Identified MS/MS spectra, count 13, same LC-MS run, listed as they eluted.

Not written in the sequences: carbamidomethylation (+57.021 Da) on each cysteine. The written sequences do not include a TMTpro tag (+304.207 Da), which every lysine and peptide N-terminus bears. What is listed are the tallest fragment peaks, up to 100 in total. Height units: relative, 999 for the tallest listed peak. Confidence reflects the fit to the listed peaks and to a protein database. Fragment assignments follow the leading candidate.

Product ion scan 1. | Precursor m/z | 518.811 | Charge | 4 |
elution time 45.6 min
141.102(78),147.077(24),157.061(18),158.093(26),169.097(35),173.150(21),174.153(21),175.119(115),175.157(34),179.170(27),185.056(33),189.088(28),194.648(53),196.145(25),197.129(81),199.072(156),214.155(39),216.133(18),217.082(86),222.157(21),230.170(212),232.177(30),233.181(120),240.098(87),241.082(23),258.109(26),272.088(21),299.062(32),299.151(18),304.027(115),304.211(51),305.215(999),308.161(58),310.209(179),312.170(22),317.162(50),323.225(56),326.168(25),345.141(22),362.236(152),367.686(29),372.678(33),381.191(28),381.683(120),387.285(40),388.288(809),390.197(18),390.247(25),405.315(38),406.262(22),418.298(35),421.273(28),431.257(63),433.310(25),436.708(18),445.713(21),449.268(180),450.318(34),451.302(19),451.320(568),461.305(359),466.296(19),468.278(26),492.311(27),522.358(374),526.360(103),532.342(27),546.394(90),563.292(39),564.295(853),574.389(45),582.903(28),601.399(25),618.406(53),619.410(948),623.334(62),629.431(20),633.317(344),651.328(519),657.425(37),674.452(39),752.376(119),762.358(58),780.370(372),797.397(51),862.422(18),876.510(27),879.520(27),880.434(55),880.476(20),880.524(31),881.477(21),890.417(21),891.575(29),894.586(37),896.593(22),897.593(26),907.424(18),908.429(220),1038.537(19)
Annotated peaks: 451.320 y1, 522.358 y2, 619.410 y3, 310.209 y3++, 526.360 y4++, 582.903 y5++, 362.236 b1, 449.268 b2, 564.295 b3, 651.328 b4, 780.370 b5, 908.429 b6, 433.310 y1-H2O, 601.399 y3-H2O, 574.389 y5-NH3++, 431.257 b2-H2O, 633.317 b4-H2O, 762.358 b5-H2O, 890.417 b6-H2O, 421.273 a2, 623.334 a4, 752.376 a5, 880.434 a6, 141.102 internal-PA-CO, 169.097 internal-PA, 189.088 internal-SE-CO, 199.072 internal-SE-H2O, 217.082 internal-SE, 240.098 internal-EQ-H2O, 258.109 internal-EQ, 345.141 internal-SEQ, 546.394 internal-LK, 674.452 internal-QLK, 305.215 intact tag
Peptide call: GSDSEQLKPAK (99%)
Formula: C72[13C]21H157N17[15N]6O28; Calculated mass: 2071.2095 Da; Precursor neutral mass: 2071.215 Da

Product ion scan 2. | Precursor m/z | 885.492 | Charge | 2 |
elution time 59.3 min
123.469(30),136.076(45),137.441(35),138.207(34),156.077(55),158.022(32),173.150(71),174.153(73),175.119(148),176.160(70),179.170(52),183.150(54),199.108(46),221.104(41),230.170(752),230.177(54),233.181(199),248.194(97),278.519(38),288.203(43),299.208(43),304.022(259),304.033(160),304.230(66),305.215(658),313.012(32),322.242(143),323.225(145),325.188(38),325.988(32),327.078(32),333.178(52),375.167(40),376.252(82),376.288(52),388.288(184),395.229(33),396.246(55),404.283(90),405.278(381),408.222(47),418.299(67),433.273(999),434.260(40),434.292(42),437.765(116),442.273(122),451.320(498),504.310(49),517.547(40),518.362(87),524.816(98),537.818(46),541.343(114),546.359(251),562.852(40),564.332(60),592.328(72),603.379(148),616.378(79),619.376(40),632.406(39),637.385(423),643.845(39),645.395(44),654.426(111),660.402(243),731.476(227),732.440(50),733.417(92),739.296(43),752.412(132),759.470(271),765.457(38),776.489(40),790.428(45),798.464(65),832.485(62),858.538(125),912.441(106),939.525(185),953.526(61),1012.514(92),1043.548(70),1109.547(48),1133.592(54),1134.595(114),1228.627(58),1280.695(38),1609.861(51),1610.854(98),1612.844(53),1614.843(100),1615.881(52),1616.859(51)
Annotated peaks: 451.320 y1, 637.385 y3, 752.412 y4, 912.441 y5, 433.273 b1, 546.359 b2, 603.379 b3, 660.402 b4, 759.470 b5, 858.538 b6, 1133.592 b8, 434.292 y1-NH3, 619.376 y3-H2O, 405.278 a1, 518.362 a2, 632.406 a4, 731.476 a5, 305.215 intact tag
Peptide call: QLGGVVCDGEK (99%)
Formula: C63[13C]14H130N16[15N]4O24S; Calculated mass: 1768.9639 Da; Precursor neutral mass: 1768.969 Da

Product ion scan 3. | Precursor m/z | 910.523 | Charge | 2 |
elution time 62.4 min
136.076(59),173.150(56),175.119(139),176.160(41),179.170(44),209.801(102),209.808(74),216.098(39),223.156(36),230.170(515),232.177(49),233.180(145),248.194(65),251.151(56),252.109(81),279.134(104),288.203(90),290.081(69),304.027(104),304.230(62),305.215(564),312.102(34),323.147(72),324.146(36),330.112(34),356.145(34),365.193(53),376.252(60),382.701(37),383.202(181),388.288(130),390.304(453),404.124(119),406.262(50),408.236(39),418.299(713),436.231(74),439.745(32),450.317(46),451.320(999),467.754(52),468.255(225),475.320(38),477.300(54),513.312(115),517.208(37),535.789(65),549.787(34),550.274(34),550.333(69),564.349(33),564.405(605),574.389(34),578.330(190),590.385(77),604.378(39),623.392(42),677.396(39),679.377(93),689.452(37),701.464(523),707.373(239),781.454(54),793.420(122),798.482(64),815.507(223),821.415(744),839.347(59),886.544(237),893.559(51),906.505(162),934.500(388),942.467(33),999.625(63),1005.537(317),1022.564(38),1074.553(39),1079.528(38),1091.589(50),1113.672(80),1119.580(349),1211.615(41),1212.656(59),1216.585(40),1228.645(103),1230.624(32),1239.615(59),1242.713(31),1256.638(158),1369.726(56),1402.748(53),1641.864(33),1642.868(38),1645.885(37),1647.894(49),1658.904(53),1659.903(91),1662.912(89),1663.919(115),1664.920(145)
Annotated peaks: 451.320 y1, 564.405 y2, 701.464 y3, 815.507 y4, 886.544 y5, 999.625 y6, 1113.672 y7, 1242.713 y8, 1402.748 y9, 418.299 b1, 578.330 b2, 707.373 b3, 821.415 b4, 934.500 b5, 1005.537 b6, 1119.580 b7, 1256.638 b8, 1369.726 b9, 798.482 y4-NH3, 1239.615 b8-NH3, 390.304 a1, 550.333 a2, 679.377 a3, 793.420 a4, 906.505 a5, 1091.589 a7, 1228.645 a8, 223.156 internal-HL-CO, 251.151 internal-HL, 252.109 internal-NH, 290.081 internal-CE, 323.147 internal-ANH, 365.193 internal-NHL, 404.124 internal-CEN, 436.231 internal-IANH, 517.208 internal-CENI, 305.215 intact tag
Peptide call: LCENIANHLK (99%)
Formula: C67[13C]14H136N18[15N]4O22S; Calculated mass: 1819.0271 Da; Precursor neutral mass: 1819.031 Da

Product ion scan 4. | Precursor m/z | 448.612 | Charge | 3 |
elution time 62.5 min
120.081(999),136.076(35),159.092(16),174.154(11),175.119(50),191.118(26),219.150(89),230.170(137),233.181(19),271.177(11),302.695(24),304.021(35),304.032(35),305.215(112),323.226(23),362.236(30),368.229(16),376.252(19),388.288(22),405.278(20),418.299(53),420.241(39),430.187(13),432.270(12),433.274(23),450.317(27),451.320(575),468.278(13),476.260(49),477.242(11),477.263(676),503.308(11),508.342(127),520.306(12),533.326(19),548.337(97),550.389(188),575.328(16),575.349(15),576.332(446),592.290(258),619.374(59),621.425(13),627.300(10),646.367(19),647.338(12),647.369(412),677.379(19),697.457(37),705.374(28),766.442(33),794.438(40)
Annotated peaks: 451.320 y1, 550.389 y2, 697.457 y3, 362.236 b1, 477.263 b2, 576.332 b3, 647.369 b4, 794.438 b5, 548.337 a3, 619.374 a4, 766.442 a5, 120.081 immonium F, 305.215 intact tag
Peptide call: GDVAFVK (99%)
Formula: C50[13C]14H104N10[15N]4O16; Calculated mass: 1342.8106 Da; Precursor neutral mass: 1342.814 Da

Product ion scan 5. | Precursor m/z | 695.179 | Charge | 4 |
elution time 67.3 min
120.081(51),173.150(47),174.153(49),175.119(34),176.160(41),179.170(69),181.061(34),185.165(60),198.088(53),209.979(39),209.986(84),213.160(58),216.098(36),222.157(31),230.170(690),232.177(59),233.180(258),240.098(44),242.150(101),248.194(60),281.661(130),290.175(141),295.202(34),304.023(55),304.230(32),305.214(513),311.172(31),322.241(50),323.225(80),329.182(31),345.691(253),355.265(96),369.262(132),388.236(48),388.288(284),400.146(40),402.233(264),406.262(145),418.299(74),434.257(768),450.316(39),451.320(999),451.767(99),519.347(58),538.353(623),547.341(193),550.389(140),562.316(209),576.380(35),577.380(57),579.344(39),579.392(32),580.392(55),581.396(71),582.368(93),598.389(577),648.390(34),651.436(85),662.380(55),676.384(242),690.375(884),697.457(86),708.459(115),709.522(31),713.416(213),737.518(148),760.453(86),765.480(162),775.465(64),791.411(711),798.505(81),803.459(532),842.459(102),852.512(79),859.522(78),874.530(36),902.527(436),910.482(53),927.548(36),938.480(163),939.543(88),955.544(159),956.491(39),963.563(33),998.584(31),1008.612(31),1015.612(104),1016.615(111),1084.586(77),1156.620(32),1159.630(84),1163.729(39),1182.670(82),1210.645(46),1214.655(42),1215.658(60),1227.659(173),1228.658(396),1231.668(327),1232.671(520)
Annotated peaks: 451.320 y1, 550.389 y2, 697.457 y3, 798.505 y4, 927.548 y5, 998.584 y6, 1182.670 y8, 737.518 b1, 369.262 b1++, 1163.729 b5, 582.368 b5++, 963.563 y12-H2O++, 709.522 a1, 120.081 immonium F, 305.214 intact tag
Peptide call: KPTLDKPSAETFVK (90%)
Formula: C103[13C]28H217N21[15N]8O34; Calculated mass: 2776.6845 Da; Precursor neutral mass: 2776.687 Da

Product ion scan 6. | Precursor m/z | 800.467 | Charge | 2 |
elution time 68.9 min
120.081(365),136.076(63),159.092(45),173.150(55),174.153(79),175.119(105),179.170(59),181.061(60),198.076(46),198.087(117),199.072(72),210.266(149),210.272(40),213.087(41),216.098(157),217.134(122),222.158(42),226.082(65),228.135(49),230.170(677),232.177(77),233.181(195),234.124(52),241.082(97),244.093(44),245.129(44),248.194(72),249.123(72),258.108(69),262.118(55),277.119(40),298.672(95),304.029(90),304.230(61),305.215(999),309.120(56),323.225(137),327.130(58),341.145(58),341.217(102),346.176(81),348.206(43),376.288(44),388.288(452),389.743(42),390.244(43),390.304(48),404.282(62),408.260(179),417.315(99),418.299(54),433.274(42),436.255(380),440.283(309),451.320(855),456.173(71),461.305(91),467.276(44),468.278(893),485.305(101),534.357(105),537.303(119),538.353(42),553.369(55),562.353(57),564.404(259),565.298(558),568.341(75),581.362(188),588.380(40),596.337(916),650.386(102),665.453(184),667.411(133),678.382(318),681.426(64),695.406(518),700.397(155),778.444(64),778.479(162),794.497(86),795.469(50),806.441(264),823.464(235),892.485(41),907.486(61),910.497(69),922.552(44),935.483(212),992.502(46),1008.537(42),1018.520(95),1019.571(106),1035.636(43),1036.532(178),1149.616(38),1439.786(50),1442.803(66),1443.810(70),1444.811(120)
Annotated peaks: 451.320 y1, 564.404 y2, 665.453 y3, 794.497 y4, 922.552 y5, 1035.636 y6, 436.255 b1, 565.298 b2, 678.382 b3, 806.441 b4, 935.483 b5, 1036.532 b6, 1149.616 b7, 1018.520 b6-H2O, 408.260 a1, 537.303 a2, 650.386 a3, 778.444 a4, 907.486 a5, 1008.537 a6, 305.215 intact tag
Peptide call: MELQETIK (99%)
Formula: C58[13C]14H124N12[15N]4O21S; Calculated mass: 1598.9199 Da; Precursor neutral mass: 1598.919 Da

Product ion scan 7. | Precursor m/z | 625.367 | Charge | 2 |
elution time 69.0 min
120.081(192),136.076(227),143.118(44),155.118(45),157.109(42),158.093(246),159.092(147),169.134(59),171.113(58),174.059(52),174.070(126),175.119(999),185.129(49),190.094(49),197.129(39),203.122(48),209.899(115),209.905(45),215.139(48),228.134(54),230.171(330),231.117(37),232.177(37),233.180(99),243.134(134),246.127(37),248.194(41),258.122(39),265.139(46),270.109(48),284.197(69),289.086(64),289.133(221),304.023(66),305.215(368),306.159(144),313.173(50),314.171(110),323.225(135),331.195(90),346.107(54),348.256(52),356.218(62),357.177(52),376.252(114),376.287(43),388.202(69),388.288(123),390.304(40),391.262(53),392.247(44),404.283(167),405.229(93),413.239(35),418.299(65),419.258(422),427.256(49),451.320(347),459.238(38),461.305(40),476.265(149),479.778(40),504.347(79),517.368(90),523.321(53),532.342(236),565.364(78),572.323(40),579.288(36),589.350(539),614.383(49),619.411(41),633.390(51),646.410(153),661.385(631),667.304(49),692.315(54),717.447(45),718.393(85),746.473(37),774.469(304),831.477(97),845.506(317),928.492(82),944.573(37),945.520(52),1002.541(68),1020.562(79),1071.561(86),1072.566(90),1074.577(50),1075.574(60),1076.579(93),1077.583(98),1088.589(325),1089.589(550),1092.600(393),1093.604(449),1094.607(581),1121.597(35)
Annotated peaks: 175.119 y1, 306.159 y2, 405.229 y3, 476.265 y4, 589.350 y5, 718.393 y6, 831.477 y7, 419.258 b1, 532.342 b2, 661.385 b3, 774.469 b4, 845.506 b5, 944.573 b6, 157.109 y1-H2O, 158.093 y1-NH3, 289.133 y2-NH3, 388.202 y3-NH3, 459.238 y4-NH3, 572.323 y5-NH3, 391.262 a1, 504.347 a2, 633.390 a3, 746.473 a4, 284.197 internal-LAV, 314.171 internal-ELA, 356.218 internal-IEL, 413.239 internal-ELAV, 427.256 internal-IELA, 305.215 intact tag
Peptide call: NIELAVMR (99%)
Formula: C48[13C]7H97N13[15N]2O15S; Calculated mass: 1248.7185 Da; Precursor neutral mass: 1248.719 Da

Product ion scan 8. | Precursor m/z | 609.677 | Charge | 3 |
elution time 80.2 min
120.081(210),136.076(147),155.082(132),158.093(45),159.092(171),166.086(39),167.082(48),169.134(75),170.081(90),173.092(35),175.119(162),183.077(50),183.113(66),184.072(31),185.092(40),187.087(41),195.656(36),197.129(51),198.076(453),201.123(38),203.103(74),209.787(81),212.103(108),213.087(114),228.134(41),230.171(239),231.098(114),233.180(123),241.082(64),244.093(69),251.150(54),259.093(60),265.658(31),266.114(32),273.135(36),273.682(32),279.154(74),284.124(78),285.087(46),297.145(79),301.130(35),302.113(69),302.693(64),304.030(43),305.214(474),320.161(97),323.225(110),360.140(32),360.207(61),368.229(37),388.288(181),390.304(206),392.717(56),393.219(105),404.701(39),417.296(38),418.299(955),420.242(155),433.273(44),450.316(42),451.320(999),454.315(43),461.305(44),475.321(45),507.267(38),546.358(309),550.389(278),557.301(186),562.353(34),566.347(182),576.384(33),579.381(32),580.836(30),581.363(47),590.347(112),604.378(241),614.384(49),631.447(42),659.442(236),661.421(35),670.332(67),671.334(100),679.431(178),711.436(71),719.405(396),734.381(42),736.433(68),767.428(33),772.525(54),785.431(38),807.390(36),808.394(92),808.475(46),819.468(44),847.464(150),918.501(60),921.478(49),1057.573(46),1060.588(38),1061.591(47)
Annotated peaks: 451.320 y1, 550.389 y2, 679.431 y3, 808.475 y4, 418.299 b1, 604.378 b2, 719.405 b3, 847.464 b4, 918.501 b5, 661.421 y3-H2O, 390.304 a1, 576.384 a2, 819.468 a4, 360.140 internal-TEE, 159.092 immonium W, 305.214 intact tag
Peptide call: LWDQATEEVK (99%)
Formula: C70[13C]14H133N15[15N]4O25; Calculated mass: 1826.0071 Da; Precursor neutral mass: 1826.009 Da

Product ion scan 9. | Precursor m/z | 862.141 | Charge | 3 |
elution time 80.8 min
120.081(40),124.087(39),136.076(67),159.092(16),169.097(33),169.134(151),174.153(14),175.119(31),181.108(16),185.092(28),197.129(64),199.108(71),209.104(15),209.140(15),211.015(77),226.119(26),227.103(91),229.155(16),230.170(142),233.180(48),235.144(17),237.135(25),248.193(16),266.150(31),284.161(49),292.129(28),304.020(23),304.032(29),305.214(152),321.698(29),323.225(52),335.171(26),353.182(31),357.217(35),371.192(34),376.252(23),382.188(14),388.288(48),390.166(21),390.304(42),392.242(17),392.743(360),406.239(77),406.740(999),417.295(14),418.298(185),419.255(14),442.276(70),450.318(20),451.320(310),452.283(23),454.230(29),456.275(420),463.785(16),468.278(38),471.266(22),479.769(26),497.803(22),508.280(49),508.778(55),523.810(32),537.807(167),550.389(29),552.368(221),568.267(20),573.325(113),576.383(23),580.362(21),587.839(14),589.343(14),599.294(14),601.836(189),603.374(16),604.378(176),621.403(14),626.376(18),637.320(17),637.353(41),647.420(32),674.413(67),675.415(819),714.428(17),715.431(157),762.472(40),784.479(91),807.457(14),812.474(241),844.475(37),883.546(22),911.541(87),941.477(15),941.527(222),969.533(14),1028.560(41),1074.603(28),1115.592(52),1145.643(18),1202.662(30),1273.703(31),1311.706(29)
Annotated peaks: 451.320 y1, 552.368 y2, 715.431 y3, 844.475 y4, 941.527 y5, 471.266 y5++, 1028.560 y6, 1115.592 y7, 1311.706 y9, 418.298 b1, 604.378 b2, 675.415 b3, 812.474 b4, 406.740 b4++, 911.541 b5, 456.275 b5++, 1074.603 b6, 537.807 b6++, 1145.643 b7, 573.325 b7++, 1202.662 b8, 601.836 b8++, 1273.703 b9, 637.353 b9++, 390.304 a1, 576.383 a2, 647.420 a3, 784.479 a4, 883.546 a5, 169.097 internal-AP, 169.134 internal-PV-CO, 181.108 internal-AH-CO, 185.092 internal-SP, 197.129 internal-PV, 199.108 internal-PE-CO, 209.104 internal-AH, 209.140 internal-HV-CO, 226.119 internal-GAP, 227.103 internal-PE, 237.135 internal-HV, 266.150 internal-PVS-H2O, 284.161 internal-PVS, 292.129 internal-YAG, 371.192 internal-PVSS, 390.166 internal-PEY, 136.076 immonium Y, 159.092 immonium W, 305.214 intact tag
Peptide call: LWAHVYAGAPVSSPEYTK (99%)
Formula: C109[13C]14H184N24[15N]4O32; Calculated mass: 2583.3983 Da; Precursor neutral mass: 2583.401 Da

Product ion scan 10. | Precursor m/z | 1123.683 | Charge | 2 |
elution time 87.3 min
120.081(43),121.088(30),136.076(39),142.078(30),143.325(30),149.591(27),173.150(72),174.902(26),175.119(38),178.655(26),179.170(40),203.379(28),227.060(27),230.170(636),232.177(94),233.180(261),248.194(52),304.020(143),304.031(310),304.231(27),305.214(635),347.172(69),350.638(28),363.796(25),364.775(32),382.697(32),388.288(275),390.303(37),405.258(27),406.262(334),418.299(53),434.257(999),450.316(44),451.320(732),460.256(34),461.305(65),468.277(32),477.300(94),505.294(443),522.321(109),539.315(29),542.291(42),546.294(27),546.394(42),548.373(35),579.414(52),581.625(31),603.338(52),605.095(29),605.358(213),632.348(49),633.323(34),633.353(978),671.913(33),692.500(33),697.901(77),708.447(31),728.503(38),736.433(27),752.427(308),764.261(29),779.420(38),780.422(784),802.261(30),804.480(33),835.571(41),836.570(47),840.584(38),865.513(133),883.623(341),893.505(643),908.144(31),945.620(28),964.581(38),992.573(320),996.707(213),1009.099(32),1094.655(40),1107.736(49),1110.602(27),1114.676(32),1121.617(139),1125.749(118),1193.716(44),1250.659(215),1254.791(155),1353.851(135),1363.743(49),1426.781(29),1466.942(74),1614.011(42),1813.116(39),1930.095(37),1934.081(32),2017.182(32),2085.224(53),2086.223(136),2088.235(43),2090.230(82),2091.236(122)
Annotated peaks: 451.320 y1, 883.623 y2, 996.707 y3, 1125.749 y4, 1254.791 y5, 1353.851 y6, 1466.942 y7, 1614.011 y8, 1813.116 y10, 434.257 b1, 505.294 b2, 633.353 b3, 780.422 b4, 893.505 b5, 992.573 b6, 1121.617 b7, 1250.659 b8, 1363.743 b9, 1107.736 y4-H2O, 406.262 a1, 477.300 a2, 605.358 a3, 752.427 a4, 865.513 a5, 964.581 a6, 1114.676 prec-H2O++, 347.172 internal-AQF, 460.256 internal-AQFL, 546.394 internal-LK, 804.480 internal-EELK, 120.081 immonium F, 305.214 intact tag
Peptide call: EAQFLVEELKK (99%)
Formula: C85[13C]21H175N17[15N]6O28; Calculated mass: 2245.3504 Da; Precursor neutral mass: 2245.351 Da

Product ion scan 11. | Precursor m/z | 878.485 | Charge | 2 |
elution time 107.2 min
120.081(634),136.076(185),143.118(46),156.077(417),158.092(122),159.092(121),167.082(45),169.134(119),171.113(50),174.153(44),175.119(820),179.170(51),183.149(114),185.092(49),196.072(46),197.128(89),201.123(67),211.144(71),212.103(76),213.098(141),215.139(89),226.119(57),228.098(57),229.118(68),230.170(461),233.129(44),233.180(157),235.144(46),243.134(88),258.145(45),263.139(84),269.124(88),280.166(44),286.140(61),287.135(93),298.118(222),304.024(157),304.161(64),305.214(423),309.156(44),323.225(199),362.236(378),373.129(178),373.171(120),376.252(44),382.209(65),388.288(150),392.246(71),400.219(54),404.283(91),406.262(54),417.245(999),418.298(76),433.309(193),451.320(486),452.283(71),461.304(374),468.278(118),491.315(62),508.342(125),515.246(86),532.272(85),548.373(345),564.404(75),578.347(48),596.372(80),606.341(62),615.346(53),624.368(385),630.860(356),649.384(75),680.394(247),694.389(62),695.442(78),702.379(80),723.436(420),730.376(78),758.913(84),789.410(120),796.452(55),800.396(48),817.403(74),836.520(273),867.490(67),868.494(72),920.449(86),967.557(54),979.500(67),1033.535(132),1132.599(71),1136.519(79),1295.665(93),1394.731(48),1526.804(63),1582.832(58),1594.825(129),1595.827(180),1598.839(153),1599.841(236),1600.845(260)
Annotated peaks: 175.119 y1, 304.161 y2, 417.245 y3, 532.272 y4, 702.379 y6, 789.410 y7, 920.449 y8, 1033.535 y9, 1132.599 y10, 1295.665 y11, 1394.731 y12, 362.236 b1, 461.304 b2, 624.368 b3, 723.436 b4, 836.520 b5, 967.557 b6, 158.092 y1-NH3, 287.135 y2-NH3, 400.219 y3-NH3, 515.246 y4-NH3, 433.309 a2, 596.372 a3, 695.442 a4, 258.145 internal-SGL, 286.140 internal-GLD, 373.171 internal-SGLD, 136.076 immonium Y, 305.214 intact tag
Peptide call: GVYVLMSGLDLER (99%)
Formula: C72[13C]7H131N17[15N]2O23S; Calculated mass: 1754.9561 Da; Precursor neutral mass: 1754.955 Da

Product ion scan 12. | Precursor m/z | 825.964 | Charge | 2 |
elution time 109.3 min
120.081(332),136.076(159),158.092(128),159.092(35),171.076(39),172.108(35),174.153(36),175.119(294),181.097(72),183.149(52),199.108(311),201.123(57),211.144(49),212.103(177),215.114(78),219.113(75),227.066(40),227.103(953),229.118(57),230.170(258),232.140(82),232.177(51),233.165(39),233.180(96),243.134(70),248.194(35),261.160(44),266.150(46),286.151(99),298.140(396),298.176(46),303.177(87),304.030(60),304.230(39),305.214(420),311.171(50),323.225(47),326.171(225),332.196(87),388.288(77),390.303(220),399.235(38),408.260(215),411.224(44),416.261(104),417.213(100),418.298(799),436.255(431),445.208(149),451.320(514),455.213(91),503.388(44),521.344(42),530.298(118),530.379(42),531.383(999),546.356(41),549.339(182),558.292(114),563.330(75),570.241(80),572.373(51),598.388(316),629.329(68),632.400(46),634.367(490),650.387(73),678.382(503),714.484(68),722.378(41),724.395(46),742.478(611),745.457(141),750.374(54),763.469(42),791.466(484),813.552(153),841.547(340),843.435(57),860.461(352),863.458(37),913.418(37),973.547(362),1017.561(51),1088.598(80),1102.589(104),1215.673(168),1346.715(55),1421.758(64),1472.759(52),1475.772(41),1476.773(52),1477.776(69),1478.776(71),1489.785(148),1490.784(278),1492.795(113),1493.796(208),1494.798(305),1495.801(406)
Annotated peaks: 175.119 y1, 232.140 y2, 303.177 y3, 416.261 y4, 563.330 y5, 634.367 y6, 860.461 y8, 973.547 y9, 1102.589 y10, 1215.673 y11, 436.255 b1, 549.339 b2, 678.382 b3, 791.466 b4, 1017.561 b6, 1088.598 b7, 158.092 y1-NH3, 215.114 y2-NH3, 286.151 y3-NH3, 399.235 y4-NH3, 843.435 y8-NH3, 408.260 a1, 521.344 a2, 650.387 a3, 763.469 a4, 298.140 internal-PEA, 332.196 internal-AFL, 411.224 internal-LPEA, 445.208 internal-PEAF, 558.292 internal-PEAFL, 629.329 internal-PEAFLA, 120.081 immonium F, 305.214 intact tag
Peptide call: MLELPEAFLAGR (99%)
Formula: C69[13C]7H124N16[15N]2O20S; Calculated mass: 1649.9136 Da; Precursor neutral mass: 1649.913 Da

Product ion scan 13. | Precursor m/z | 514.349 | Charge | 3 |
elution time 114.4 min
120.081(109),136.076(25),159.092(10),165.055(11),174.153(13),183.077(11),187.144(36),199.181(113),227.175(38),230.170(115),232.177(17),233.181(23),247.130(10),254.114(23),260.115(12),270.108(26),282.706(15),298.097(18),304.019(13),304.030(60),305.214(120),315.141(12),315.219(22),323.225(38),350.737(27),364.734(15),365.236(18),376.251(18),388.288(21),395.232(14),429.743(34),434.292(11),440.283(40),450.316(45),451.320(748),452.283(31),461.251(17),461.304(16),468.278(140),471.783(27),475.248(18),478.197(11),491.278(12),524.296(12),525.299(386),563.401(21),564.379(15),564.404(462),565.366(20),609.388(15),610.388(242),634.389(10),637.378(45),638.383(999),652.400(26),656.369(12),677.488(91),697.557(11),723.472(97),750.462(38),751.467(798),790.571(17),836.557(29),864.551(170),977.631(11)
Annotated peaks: 451.320 y1, 564.404 y2, 282.706 y2++, 677.488 y3, 790.571 y4, 468.278 b1, 525.299 b2, 638.383 b3, 751.467 b4, 864.551 b5, 977.631 b6, 434.292 y1-NH3, 440.283 a1, 610.388 a3, 723.472 a4, 836.557 a5, 199.181 internal-LL-CO, 227.175 internal-LL, 136.076 immonium Y, 305.214 intact tag
Peptide call: YGLLLLLK (99%)
Formula: C63[13C]14H131N11[15N]4O16; Calculated mass: 1540.0249 Da; Precursor neutral mass: 1540.025 Da

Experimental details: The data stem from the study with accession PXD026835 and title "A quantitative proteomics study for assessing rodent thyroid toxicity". Sample source (organism): Rattus norvegicus. Male Wistar rats were fed the direct thyroid toxicant propylthiouracil or the indirect toxicant phenytoin at two doses for 2 or 4 weeks, or 4 weeks plus 2 weeks recovery, with vehicle-diet controls, to study thyroid toxicity by multi-omics. Liver and thyroid proteomes were measured in TMTpro 16-plex mixes, each combining treatment groups, controls and a pooled reference. The runs here are the two fractions of one liver TMT mix. Recorded for this sample: strain: Wistar (RjHan:WI), male; material: liver; fraction: 1. Proteolysis: trypsin. Instrument: Q Exactive HF, HCD.